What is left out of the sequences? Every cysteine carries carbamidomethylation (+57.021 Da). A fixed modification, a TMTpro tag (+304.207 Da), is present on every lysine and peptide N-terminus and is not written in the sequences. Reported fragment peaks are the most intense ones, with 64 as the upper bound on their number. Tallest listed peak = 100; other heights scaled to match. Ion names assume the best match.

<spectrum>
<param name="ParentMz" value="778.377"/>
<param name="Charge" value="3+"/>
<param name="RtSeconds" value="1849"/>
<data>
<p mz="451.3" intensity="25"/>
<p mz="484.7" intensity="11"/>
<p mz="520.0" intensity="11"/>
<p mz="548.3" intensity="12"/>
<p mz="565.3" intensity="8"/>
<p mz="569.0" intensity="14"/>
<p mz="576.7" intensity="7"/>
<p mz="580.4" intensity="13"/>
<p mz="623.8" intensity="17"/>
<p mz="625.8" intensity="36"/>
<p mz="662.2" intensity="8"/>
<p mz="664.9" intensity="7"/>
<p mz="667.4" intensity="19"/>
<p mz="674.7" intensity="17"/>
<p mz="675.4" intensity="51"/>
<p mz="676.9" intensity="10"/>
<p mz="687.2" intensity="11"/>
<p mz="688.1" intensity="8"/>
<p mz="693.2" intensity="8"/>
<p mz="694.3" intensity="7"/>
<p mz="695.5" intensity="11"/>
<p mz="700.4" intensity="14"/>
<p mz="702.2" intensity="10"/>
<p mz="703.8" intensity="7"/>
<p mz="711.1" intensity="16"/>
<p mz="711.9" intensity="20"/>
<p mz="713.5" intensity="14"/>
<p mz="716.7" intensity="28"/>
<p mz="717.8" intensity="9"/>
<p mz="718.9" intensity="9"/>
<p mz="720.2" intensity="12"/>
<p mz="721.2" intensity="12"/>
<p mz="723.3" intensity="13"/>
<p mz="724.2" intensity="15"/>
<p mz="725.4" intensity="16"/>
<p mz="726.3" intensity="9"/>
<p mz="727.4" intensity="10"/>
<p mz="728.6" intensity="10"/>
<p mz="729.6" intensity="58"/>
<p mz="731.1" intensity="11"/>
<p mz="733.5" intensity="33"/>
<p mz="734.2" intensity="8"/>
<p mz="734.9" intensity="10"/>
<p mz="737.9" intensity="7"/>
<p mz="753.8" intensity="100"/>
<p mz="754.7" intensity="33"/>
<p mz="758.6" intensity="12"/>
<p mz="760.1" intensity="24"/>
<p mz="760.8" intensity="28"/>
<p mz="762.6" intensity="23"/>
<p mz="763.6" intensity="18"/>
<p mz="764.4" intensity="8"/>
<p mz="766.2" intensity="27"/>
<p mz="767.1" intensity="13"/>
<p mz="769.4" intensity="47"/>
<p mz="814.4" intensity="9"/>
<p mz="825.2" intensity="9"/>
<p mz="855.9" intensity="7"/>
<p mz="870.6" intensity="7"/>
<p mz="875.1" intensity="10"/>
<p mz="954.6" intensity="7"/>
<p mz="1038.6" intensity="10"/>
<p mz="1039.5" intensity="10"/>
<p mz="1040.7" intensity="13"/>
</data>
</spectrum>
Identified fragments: y1 +K 451.3, y2 +E 580.4, y3 +S 667.4, y12^2+ 718.9, b8 1039.5
Potential peptides:
1. GTSFEAAATS[Phospho]GGSASSEK, 0.50
2. GTSFEAAATSGGS[Phospho]ASSEK, 0.20
3. GTSFEAAAT[Phospho]SGGSASSEK, 0.15
Same sequence; the site is what is uncertain.
From protein: Electron transfer flavoprotein subunit alpha, mitochondrial (Etfa, Q99LC5)
Protein positions: 170-187
Taxon: Mus musculus

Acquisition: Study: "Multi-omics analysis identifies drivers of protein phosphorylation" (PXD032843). The specimen is from Mus musculus. Sample details: strain: Collaborative Cross strains (mixed in multiplex); material: kidney; treatment: fasted 6 hours; extract: Fe-NTA phosphopeptide enrichment; multiplexed samples: male and female mice of 58 Collaborative Cross strains plus pooled reference. The enzyme used for digestion was trypsin. Fragment ions were generated by CID. Low-resolution MS/MS; allow 0.5 m/z on fragment masses.